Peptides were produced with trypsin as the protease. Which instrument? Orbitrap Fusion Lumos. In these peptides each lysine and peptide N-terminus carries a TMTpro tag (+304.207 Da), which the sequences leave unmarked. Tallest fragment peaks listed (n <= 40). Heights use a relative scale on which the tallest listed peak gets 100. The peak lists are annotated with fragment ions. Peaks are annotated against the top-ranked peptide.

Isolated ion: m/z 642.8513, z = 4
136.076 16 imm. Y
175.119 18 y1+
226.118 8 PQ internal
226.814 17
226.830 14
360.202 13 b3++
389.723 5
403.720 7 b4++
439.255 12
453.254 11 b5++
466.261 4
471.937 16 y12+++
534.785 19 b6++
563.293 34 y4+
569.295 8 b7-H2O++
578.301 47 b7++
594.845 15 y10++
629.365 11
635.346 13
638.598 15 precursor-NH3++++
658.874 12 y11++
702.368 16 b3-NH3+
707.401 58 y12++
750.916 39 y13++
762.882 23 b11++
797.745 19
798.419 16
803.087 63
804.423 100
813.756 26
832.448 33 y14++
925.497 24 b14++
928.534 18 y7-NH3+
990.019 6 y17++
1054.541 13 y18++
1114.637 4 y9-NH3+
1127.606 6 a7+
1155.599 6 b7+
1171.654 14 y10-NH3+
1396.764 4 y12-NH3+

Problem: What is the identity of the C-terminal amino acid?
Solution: Arginine, written R.

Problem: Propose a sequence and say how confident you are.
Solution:
1) REESVYSPQGSVLLRPQYR, probability 0.99

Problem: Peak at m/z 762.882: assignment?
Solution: The peak at m/z 762.882 belongs to b11++, i.e. the first 11 residues (REESVYSPQGS), charge 2+.

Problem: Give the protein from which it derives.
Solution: Uncharacterized protein (Bd3701, Q6MH57), residues 142 to 160.

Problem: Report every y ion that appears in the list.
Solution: y1, y4, y10, y11, y12, y13, y14, y17 and y18.